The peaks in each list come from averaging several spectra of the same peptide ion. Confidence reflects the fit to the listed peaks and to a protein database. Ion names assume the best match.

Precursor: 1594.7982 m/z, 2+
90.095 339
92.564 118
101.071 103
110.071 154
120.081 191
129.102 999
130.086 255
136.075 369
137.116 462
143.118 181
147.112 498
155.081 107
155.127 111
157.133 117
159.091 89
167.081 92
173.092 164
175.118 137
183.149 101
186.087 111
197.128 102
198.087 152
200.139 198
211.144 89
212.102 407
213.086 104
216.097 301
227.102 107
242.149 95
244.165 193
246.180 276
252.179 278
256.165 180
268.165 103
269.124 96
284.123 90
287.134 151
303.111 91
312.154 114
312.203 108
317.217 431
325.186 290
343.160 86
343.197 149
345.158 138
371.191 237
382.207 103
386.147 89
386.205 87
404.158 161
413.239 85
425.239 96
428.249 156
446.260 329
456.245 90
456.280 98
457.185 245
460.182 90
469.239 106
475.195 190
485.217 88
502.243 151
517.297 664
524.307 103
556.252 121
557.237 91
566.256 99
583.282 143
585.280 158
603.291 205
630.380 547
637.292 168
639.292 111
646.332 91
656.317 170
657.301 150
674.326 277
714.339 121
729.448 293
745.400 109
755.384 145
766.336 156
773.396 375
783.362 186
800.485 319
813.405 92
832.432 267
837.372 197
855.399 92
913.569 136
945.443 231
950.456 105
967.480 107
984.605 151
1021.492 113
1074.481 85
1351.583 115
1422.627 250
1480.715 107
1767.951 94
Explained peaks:
m/z 147.112: y(1)+
m/z 246.180: y(2)+
m/z 317.217: y(3)+
m/z 446.260: y(4)+
m/z 517.297: y(5)+
m/z 630.380: y(6)+
m/z 729.448: y(7)+
m/z 800.485: y(8)+
m/z 913.569: y(9)+
m/z 984.605: y(10)+
m/z 200.139: b(2)+
m/z 502.243: b(5)+
m/z 603.291: b(6)+
m/z 674.326: b(7)+
m/z 773.396: b(8)+
m/z 945.443: b(10)+
m/z 1074.481: b(11)+
m/z 1351.583: b(14)+
m/z 1422.627: b(15)+
m/z 129.102: y(1)-H2O+
m/z 130.086: y(1)-NH3+
m/z 428.249: y(4)-H2O+
m/z 485.217: b(5)-NH3+
m/z 585.280: b(6)-H2O+
m/z 656.317: b(7)-H2O+
m/z 657.301: b(7)-NH3+
m/z 755.384: b(8)-H2O+
m/z 646.332: a(7)+
m/z 745.400: a(8)+
m/z 256.165: ALA internal
m/z 269.124: NTA-H2O internal
m/z 287.134: NTA internal
m/z 303.111: GMN internal
m/z 325.186: PNL internal
m/z 343.160: AVGD internal
m/z 371.191: AEAV internal
m/z 382.207: PNLG internal
m/z 386.205: NTAV internal
m/z 404.158: GMNT internal
m/z 413.239: VIAE internal
m/z 469.239: PNLGS internal
m/z 583.282: PNLGSN internal
m/z 136.075: imm Y
Best match: AKGMNTAVGDEGGYAPNLGSNAEALAVIAEAVK - almost certain
Mods: none
Formula: C136H222N38O48S
Explained intensity: 55%
Cleavages seen: 19 of 32
Protein match: Enolase (eno, P0A6P9)
Order not shown by the fragments: A1-K2, G3-N5, G9-D10, G12-Y14, P16-E23

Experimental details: Sample origin: Escherichia coli. Precursors were fragmented using HCD.